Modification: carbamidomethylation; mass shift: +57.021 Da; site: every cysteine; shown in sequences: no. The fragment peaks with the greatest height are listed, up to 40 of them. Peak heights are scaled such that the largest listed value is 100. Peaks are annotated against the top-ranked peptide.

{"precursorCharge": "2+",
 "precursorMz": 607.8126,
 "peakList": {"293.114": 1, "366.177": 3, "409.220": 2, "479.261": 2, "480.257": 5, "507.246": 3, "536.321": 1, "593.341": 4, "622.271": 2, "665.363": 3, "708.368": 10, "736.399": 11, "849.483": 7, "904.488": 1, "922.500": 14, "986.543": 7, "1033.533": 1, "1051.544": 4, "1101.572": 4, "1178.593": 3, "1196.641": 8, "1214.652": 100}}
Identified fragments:
mz,ion
293.114,b2
409.220,y3
480.257,y4
507.246,b3
593.341,y5
622.271,b4
708.368,y6
904.488,y7-H2O
922.500,y7
1033.533,y8-H2O
1051.544,y8
Best candidate: YEK(+86.04)DIAAYR [strong]
Molecular formula: C55H83N13O18; Calculated monoisotopic mass: 1213.5979 Da; Precursor mass error: +10.5 ppm; Backbone bonds with an ion: 6 of 8

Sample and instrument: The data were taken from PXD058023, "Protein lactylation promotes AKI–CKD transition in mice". Species: Mus musculus. Sample conditions: material: kidney. Protease used: trypsin. Measurements were performed with timsTOF Pro as the instrument. Fragments with a clear isotope pattern were recalculated as singly charged ions.